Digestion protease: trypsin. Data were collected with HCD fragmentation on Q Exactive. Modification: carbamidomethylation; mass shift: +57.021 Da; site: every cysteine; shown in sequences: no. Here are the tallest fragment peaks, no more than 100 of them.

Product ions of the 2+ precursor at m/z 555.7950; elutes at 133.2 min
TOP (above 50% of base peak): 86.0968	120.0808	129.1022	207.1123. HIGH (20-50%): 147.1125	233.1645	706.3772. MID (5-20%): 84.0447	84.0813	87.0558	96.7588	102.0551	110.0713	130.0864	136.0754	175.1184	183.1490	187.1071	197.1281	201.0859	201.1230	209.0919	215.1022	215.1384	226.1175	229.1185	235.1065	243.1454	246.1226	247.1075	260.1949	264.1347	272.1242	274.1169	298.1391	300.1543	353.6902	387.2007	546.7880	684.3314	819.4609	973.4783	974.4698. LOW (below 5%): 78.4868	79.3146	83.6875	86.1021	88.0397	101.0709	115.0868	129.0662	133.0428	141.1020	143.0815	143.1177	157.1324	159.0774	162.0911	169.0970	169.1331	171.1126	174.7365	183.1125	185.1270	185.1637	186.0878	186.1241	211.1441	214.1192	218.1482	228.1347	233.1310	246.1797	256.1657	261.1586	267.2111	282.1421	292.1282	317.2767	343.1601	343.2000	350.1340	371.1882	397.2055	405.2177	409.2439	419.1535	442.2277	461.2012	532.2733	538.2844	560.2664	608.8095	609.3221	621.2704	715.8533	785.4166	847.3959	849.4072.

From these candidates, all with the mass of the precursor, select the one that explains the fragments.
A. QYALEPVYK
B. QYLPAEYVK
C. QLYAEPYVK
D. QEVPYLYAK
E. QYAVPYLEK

QYLPAEYVK, candidate B. Matched b and y ions by option: 4 for A, 10 for B, 6 for C, 2 for D and 3 for E.

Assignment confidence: secure
Labelled peaks: 84.0447 [Imm-E-H2O]; 84.0813 [Imm-K-NH3]; 86.0968 [Imm-L/I]; 101.0709 [a1]; 102.0551 [Imm-E]; 129.1022 [y1-H2O]; 130.0864 [y1-NH3]; 136.0754 [Imm-Y]; 147.1125 [y1]; 246.1797 [y2]; 264.1347 [a2]; 274.1169 [b2-H2O]; 292.1282 [b2]; 298.1391 [int(PAE)]; 353.6902 [y6 2+]; 387.2007 [b3-H2O]; 405.2177 [b3]; 409.2439 [y3]; 461.2012 [int(PAEY)]; 538.2844 [y4]; 546.7880 [parent-H2O 2+]; 560.2664 [int(PAEYV)]; 609.3221 [y5]; 684.3314 [b6-H2O]; 706.3772 [y6]; 819.4609 [y7]; 847.3959 [b7-H2O]